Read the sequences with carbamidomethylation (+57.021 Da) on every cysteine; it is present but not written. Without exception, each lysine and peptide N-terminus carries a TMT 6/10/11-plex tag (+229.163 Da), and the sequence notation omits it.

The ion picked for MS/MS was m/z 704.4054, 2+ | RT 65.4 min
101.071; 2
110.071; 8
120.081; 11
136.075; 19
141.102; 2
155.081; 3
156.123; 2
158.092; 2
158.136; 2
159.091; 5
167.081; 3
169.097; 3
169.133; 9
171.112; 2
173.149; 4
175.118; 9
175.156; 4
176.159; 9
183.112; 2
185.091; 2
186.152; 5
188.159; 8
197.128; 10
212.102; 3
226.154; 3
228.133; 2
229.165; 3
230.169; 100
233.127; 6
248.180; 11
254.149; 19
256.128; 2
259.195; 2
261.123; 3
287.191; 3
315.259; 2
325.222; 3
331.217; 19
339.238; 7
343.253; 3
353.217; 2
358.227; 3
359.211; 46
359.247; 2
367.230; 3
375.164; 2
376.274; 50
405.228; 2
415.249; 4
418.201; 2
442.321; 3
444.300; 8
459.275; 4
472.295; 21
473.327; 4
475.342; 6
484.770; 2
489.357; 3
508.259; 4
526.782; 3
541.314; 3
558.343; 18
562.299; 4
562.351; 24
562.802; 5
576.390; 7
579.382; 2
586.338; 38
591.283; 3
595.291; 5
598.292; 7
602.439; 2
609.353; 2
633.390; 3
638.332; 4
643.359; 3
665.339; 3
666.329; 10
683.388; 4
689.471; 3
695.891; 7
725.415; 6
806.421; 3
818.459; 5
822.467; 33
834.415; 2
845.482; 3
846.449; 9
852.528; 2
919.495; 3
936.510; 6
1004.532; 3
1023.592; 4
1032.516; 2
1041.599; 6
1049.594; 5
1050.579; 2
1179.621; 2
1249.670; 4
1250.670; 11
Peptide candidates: {"ELNPYWK": "99%"}
Molecular formula: C62[13C]8H104N12[15N]2O16
Theoretical neutral mass: 1406.7964 Da
Mass error: -0.1 ppm
Matched intensity: 58%
Protein match: CWF19-like protein 2 (Cwf19l2, Q8BG79)
Fragment annotation: 136.075 -> immonium Y, 159.091 -> immonium W, 212.102 -> internal NP, 228.133 -> internal LN, 230.169 -> cleaved tag, 233.127 -> internal PY-28, 261.123 -> internal PY, 331.217 -> a1, 359.211 -> b1, 359.247 -> y1-17, 375.164 -> internal NPY, 376.274 -> y1, 444.300 -> a2, 472.295 -> b2, 558.343 -> a3, 562.351 -> y2, 586.338 -> b3, 683.388 -> b4, 695.891 -> precursor-17^2, 725.415 -> y3, 818.459 -> a5, 822.467 -> y4, 846.449 -> b5, 936.510 -> y5, 1049.594 -> y6

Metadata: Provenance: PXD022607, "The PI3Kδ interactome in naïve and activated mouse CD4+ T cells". The biological material was derived from Mus musculus. Conditions of this sample: material: CD4+ T cell blasts; extract: streptavidin affinity purification; mixed: p110δ-AviTag vs control pull-down, unstimulated vs TCR-stimulated. Peptides were generated by digestion with trypsin. Mass spectrometer: Q Exactive Plus. Fragmentation method: HCD.